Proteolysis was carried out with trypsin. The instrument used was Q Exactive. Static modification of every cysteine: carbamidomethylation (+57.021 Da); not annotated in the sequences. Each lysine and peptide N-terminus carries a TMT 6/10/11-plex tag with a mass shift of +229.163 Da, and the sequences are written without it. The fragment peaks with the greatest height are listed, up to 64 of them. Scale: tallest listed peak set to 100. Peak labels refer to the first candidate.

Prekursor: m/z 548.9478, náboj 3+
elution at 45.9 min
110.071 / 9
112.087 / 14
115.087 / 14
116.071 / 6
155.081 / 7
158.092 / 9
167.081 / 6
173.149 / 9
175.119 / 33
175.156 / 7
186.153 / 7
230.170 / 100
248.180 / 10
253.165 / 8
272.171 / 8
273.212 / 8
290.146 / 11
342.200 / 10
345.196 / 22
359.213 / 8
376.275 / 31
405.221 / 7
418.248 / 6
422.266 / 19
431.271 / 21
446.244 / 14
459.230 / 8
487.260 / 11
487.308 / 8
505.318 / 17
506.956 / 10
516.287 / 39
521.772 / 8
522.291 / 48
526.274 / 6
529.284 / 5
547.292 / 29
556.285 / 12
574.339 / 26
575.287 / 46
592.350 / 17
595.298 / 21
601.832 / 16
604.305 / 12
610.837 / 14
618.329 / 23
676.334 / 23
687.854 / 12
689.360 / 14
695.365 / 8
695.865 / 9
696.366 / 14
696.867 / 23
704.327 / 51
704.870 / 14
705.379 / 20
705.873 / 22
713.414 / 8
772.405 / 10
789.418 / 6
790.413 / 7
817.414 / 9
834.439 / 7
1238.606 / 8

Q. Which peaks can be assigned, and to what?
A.
112.087: immonium R-NH3
230.170: intact tag
253.165: y_2²⁺
345.196: b_1
376.275: y_1
418.248: a_2
422.266: y_5-H3PO4²⁺
446.244: b_2
487.260: b_6²⁺
487.308: y_2-H2O
505.318: y_2
516.287: p-H3PO4³⁺
521.772: b_7-H3PO4²⁺
547.292: a_3
574.339: y_3-H3PO4
575.287: b_3
601.832: y_8-H3PO4²⁺
676.334: a_4
704.327: b_4
789.418: a_5
817.414: b_5

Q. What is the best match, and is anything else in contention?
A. DTEELRS[+79.9663]EK
Conf.: 0.99

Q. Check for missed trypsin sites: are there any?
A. Number missed: 1, directly after R6.